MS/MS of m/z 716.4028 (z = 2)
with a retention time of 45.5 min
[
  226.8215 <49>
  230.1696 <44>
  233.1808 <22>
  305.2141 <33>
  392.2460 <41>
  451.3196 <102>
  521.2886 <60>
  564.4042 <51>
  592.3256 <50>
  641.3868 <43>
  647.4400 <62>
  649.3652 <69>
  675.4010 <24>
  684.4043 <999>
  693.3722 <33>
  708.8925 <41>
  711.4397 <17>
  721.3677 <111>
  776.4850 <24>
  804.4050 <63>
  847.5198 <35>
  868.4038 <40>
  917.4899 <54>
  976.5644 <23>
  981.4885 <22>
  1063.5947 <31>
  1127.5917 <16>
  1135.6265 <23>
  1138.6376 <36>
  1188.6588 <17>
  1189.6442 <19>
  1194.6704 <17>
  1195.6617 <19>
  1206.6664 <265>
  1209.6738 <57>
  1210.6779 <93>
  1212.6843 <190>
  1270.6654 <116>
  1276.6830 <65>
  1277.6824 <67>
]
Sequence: [TMTpro]-SEAEM[Oxidation]LK[TMTpro]
Match confidence: 99%
PTMs: a TMTpro tag on the N-terminus, oxidation on M5 and a TMTpro tag on K7
Theoretical neutral mass: 1430.7936 Da
Explained intensity: 58%
Bonds covered: 6 of 6
Protein: DNA-directed RNA polymerase subunit alpha (rpoA, Q6MJ36)
Position in protein: 289-295
Organism: Bdellovibrio bacteriovorus
Precursor neutral mass: 1430.791 Da
Order not shown by the fragments: none
What each peak is:
- 451.3196: y1
- 564.4042: y2
- 711.4397: y3
- 392.2460: b1
- 521.2886: b2
- 592.3256: b3
- 721.3677: b4
- 868.4038: b5
- 981.4885: b6
- 647.4400: y3-CH4SO
- 776.4850: y4-CH4SO
- 847.5198: y5-CH4SO
- 976.5644: y6-CH4SO
- 804.4050: b5-CH4SO
- 917.4899: b6-CH4SO
- 693.3722: a4
- 684.4043: precursor-CH4SO^2
- 305.2141: tag ion

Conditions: The sample analysed here came from Bdellovibrio bacteriovorus HD100. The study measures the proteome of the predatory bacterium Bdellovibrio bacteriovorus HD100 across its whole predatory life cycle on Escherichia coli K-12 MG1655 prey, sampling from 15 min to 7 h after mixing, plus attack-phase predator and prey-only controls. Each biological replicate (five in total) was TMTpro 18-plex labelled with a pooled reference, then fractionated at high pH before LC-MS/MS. Sample details: strain: HD100 and K-12 MG1655; material: cell pellet; genotype: wild type; medium: Ca/HEPES buffer. Protein digestion was performed with trypsin. Data were collected on Orbitrap Fusion Lumos.